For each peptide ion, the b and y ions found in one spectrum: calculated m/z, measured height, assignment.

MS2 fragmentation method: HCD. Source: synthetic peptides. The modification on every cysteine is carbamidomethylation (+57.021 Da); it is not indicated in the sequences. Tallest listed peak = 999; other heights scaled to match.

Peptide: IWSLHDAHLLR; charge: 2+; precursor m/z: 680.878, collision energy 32
175.119, int 298 (y1)
288.203, int 87 (y2)
300.171, int 343 (b2)
387.203, int 266 (b3)
401.287, int 93 (y3)
431.238, int 571 (y7^2)
487.780, int 197 (y8^2)
531.296, int 605 (y9^2)
537.280, int 23 (b9^2)
538.346, int 139 (y4)
593.822, int 18 (b10^2)
609.383, int 458 (y5)
624.336, int 627 (y10^2)
637.346, int 59 (b5)
724.410, int 626 (y6)
752.373, int 53 (b6)
823.410, int 39 (b7)
861.469, int 859 (y7)
960.469, int 74 (b8)
974.553, int 222 (y8)
1061.585, int 999 (y9)
1073.553, int 55 (b9)
1186.637, int 34 (b10)
1247.664, int 69 (y10)

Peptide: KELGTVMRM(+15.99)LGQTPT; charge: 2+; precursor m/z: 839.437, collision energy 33
120.066, int 67 (y1)
217.118, int 999 (y2)
258.145, int 118 (b2)
318.166, int 157 (y3)
371.229, int 106 (b3)
616.828, int 41 (b11^2)
680.857, int 123 (b12^2)
731.381, int 127 (b13^2)
775.389, int 356 (y14^2)
779.908, int 68 (b14^2)
1175.628, int 57 (b10)

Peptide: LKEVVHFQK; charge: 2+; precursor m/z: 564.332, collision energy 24
147.113, int 113 (y1)
242.186, int 321 (b2)
275.171, int 33 (y2)
371.229, int 149 (b3)
422.240, int 98 (y3)
470.297, int 36 (b4)
491.279, int 33 (b8^2)
507.790, int 261 (y8^2)
559.299, int 206 (y4)
569.366, int 94 (b5)
658.367, int 175 (y5)
706.425, int 107 (b6)
757.436, int 225 (y6)
853.493, int 41 (b7)
886.478, int 999 (y7)
981.552, int 111 (b8)

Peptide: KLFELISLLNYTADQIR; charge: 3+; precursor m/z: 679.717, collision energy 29
175.119, int 104 (y1)
242.186, int 24 (b2)
288.203, int 61 (y2)
301.666, int 11 (y5^2)
352.190, int 29 (y6^2)
389.255, int 25 (b3)
416.252, int 205 (b7^2)
416.262, int 205 (y3)
433.722, int 38 (y7^2)
472.794, int 35 (b8^2)
490.743, int 15 (y8^2)
518.297, int 54 (b4)
529.336, int 20 (b9^2)
531.289, int 323 (y4)
547.285, int 13 (y9^2)
586.358, int 20 (b10^2)
602.326, int 726 (y5)
631.381, int 168 (b5)
647.344, int 21 (y11^2)
667.890, int 88 (b11^2)
703.373, int 999 (y6)
718.413, int 33 (b12^2)
744.465, int 238 (b6)
831.497, int 279 (b7)
866.437, int 486 (y7)
944.582, int 587 (b8)
980.480, int 624 (y8)
1057.666, int 222 (b9)
1093.564, int 100 (y9)
1171.708, int 200 (b10)
1206.648, int 16 (y10)
1293.680, int 18 (y11)
1334.772, int 24 (b11)

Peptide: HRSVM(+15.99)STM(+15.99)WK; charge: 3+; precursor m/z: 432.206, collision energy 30
147.113, int 999 (y1)
147.587, int 132 (b2^2)
191.103, int 261 (b3^2)
240.638, int 384 (b4^2)
294.167, int 100 (b2)
314.155, int 658 (b5^2)
333.192, int 330 (y2)
357.671, int 131 (b6^2)
381.199, int 138 (b3)
408.195, int 348 (b7^2)
480.268, int 462 (b4)
481.713, int 175 (b8^2)
627.303, int 117 (b5)
668.307, int 365 (y5)
914.411, int 52 (y7)
962.418, int 112 (b8)

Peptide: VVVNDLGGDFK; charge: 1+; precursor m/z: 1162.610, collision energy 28
147.113, int 42 (y1)
199.144, int 152 (b2)
294.181, int 295 (y2)
298.213, int 98 (b3)
409.208, int 87 (y3)
412.255, int 77 (b4)
466.230, int 314 (y4)
523.251, int 999 (y5)
527.282, int 340 (b5)
636.335, int 987 (y6)
640.366, int 194 (b6)
697.388, int 70 (b7)
751.362, int 343 (y7)
754.409, int 46 (b8)
865.405, int 544 (y8)
869.436, int 530 (b9)
964.473, int 577 (y9)
1016.505, int 77 (b10)
1063.542, int 76 (y10)

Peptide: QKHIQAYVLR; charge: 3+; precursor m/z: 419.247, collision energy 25
175.119, int 194 (y1)
194.139, int 58 (y3^2)
254.156, int 56 (b4^2)
257.161, int 20 (b2)
275.671, int 149 (y4^2)
288.203, int 525 (y2)
311.190, int 29 (y5^2)
318.185, int 27 (b5^2)
353.703, int 36 (b6^2)
375.219, int 53 (y6^2)
387.271, int 999 (y3)
394.220, int 80 (b3)
431.761, int 48 (y7^2)
435.235, int 26 (b7^2)
500.290, int 130 (y8^2)
507.304, int 41 (b4)
550.335, int 824 (y4)
564.338, int 92 (y9^2)
621.372, int 975 (y5)
635.362, int 10 (b5)
706.399, int 15 (b6)
749.430, int 153 (y6)
862.515, int 26 (y7)

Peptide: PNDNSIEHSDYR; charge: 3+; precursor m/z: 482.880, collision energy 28
175.119, int 81 (y1)
212.103, int 166 (b2)
327.130, int 72 (b3)
338.182, int 999 (y2)
339.154, int 221 (y5^2)
403.675, int 62 (y6^2)
441.173, int 25 (b4)
453.209, int 70 (y3)
454.199, int 137 (b8^2)
460.217, int 102 (y7^2)
497.715, int 23 (b9^2)
503.733, int 99 (y8^2)
528.205, int 122 (b5)
540.241, int 298 (y4)
555.228, int 431 (b10^2)
560.755, int 142 (y9^2)
618.268, int 417 (y10^2)
641.289, int 59 (b6)
675.289, int 869 (y11^2)
677.300, int 262 (y5)
770.332, int 66 (b7)
806.343, int 202 (y6)
919.427, int 44 (y7)
1006.459, int 38 (y8)

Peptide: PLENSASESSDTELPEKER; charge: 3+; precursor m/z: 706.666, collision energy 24
175.119, int 82 (y1)
211.144, int 618 (b2)
216.632, int 34 (y3^2)
304.162, int 35 (y2)
329.680, int 274 (y5^2)
340.187, int 330 (b3)
386.222, int 243 (y6^2)
432.257, int 60 (y3)
450.743, int 31 (y7^2)
454.230, int 142 (b4)
501.267, int 266 (y8^2)
541.262, int 102 (b5)
558.780, int 68 (y9^2)
561.299, int 21 (y4)
602.296, int 70 (y10^2)
612.299, int 103 (b6)
645.812, int 180 (y11^2)
658.352, int 832 (y5)
699.331, int 36 (b7)
710.334, int 114 (y12^2)
753.850, int 368 (y13^2)
771.436, int 160 (y6)
789.368, int 304 (y14^2)
828.373, int 62 (b8)
832.884, int 281 (y15^2)
889.906, int 439 (y16^2)
900.479, int 75 (y7)
915.405, int 23 (b9)
954.427, int 999 (y17^2)
972.439, int 30 (b18^2)
1001.526, int 52 (y8)
1002.437, int 38 (b10)
1010.969, int 300 (y18^2)
1116.553, int 29 (y9)
1117.464, int 81 (b11)
1203.585, int 25 (y10)
1218.512, int 27 (b12)
1290.617, int 24 (y11)
1347.555, int 104 (b13)
1460.639, int 18 (b14)

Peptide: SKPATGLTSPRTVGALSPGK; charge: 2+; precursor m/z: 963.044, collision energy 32
147.113, int 57 (y1)
204.134, int 75 (y2)
216.134, int 82 (b2)
301.187, int 545 (y3)
388.219, int 166 (y4)
629.362, int 51 (y7)
771.436, int 48 (y16^2)
806.954, int 51 (y17^2)
812.954, int 55 (b17^2)
829.478, int 46 (y9)
855.481, int 999 (y18^2)
1082.632, int 70 (y11)
1270.711, int 156 (y13)
1440.817, int 81 (y15)
1537.870, int 105 (b16)
1541.865, int 79 (y16)
1624.902, int 158 (b17)
1709.954, int 91 (y18)